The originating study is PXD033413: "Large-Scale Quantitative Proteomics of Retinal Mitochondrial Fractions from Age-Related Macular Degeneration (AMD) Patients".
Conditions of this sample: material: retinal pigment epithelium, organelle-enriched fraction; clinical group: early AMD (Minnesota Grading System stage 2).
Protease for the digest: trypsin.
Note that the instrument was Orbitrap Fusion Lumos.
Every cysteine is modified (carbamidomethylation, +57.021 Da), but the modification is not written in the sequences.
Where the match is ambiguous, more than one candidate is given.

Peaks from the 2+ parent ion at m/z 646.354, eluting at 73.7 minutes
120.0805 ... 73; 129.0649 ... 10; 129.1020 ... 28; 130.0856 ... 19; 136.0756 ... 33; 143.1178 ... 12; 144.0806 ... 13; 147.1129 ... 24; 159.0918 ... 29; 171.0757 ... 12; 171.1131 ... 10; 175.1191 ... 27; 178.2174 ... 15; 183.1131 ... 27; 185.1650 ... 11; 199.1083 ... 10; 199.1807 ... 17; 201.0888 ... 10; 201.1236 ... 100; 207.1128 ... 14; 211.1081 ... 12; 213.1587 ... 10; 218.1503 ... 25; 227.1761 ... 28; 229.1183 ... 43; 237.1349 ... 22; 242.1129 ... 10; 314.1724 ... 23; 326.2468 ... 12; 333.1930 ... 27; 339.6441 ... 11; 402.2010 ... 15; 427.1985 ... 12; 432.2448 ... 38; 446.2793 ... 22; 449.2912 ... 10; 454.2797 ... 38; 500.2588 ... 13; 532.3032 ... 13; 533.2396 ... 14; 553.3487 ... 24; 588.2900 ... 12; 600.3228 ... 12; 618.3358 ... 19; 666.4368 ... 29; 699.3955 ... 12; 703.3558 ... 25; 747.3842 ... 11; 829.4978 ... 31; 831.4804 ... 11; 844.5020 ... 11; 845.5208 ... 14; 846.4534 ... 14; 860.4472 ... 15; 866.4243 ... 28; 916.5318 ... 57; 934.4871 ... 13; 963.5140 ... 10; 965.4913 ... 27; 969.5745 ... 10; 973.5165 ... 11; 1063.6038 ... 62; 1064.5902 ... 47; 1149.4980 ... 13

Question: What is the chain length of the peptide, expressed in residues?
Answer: Length: 11 residues.

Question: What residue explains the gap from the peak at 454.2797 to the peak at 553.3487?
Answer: The gap amounts to 99.0690; the matching residue is valine (V) at residue mass 99.0684.

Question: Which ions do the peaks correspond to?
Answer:
mz,ion
147.1129,y1 +K
218.1503,y2 +A
454.2797,y4 +HV
553.3487,y5 +V
666.4368,y6 +L
829.4978,y7 +Y
916.5318,y8 +S
1063.6038,y9 +F
532.3032,y9 2+
229.1183,b2 +EV
129.1020,y1-H2O
130.0856,y1-NH3
211.1081,b2-H2O
201.1236,a2
143.1178,int VA-CO
171.1131,int VA
185.1650,int LV-CO
213.1587,int LV
237.1349,int VH
449.2912,int LVHV
120.0805,immonium F
136.0756,immonium Y

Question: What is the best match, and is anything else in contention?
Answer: EVFSYLVHVAK
Conf.: 0.99